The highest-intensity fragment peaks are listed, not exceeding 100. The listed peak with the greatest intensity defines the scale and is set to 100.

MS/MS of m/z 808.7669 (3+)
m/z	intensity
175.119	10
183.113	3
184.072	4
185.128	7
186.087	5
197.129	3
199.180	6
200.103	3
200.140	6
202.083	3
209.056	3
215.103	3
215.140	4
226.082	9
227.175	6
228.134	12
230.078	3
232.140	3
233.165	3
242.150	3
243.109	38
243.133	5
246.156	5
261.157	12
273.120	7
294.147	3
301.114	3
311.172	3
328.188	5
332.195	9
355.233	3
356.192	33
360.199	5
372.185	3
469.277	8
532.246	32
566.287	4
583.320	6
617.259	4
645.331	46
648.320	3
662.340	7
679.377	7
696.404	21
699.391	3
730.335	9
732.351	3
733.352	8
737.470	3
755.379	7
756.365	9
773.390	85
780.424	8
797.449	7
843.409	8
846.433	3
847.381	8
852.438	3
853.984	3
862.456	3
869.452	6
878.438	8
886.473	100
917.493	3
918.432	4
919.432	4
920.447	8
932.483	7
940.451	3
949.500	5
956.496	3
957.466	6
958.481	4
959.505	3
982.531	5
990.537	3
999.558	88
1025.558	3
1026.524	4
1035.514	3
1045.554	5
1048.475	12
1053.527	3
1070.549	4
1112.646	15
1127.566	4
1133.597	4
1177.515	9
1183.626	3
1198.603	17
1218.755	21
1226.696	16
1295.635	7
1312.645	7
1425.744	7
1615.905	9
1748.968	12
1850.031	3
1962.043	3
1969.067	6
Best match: NQILNLTTDNANILLQID[Carbamidomethyl]NAR
Estimated probability: 90%
Other contenders: none
Modifications: carbamidomethylation on D18
Theoretical neutral mass: 2423.2769 Da
Matched intensity: 68%
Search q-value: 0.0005
From protein: Keratin, type I cytoskeletal 10 (KRT10, P13645)
Residues: 208-228
Observed mass: 2423.279 Da
Order taken from the database: N1-Q2, T8-N10
Labelled peaks: 886.473 [y7], 999.558 [y8], 773.390 [y6], 645.331 [y5], 243.109 [b2], 356.192 [b3], 532.246 [y4], 696.404 [b6], 1198.603 [b11], 1226.696 [y10], 1112.646 [y9], 228.134 [internal-LN], 175.119 [y1], 226.082 [b2-NH3], 756.365 [y6-NH3], 469.277 [b4], 780.424 [b7-NH3], 1425.744 [b13], 755.379 [y6-H2O], 1295.635 [b12-NH3], 1312.645 [b12], 679.377 [b6-NH3], 797.449 [b7], 869.452 [y7-NH3], 583.320 [b5], 200.140 [internal-LN-CO], 227.175 [internal-IL], 199.180 [internal-IL-CO], 246.156 [y2], 982.531 [y8-NH3], 186.087 [internal-NA], 360.199 [y3], 215.140 [internal-LT], 1127.566 [b10], 197.129 [internal-LT-H2O], 242.150 [internal-QI], 355.233 [internal-QIL], 202.083 [internal-DN-CO], 230.078 [internal-DN], 301.114 [internal-DNA]

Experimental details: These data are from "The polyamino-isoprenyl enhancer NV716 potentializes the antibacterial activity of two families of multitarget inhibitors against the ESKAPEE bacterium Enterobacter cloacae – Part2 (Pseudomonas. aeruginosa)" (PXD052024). The origin of the sample is Pseudomonas aeruginosa BWHPSA046. Experimental condition: strain: PAO1; material: total cell lysate; extract: streptavidin enrichment of desthiobiotin-clicked proteins. For digestion, trypsin was used. Instrument of acquisition: Q Exactive Plus. The peak lists were processed by MaxQuant, which moves fragments of known charge to their 1+ m/z.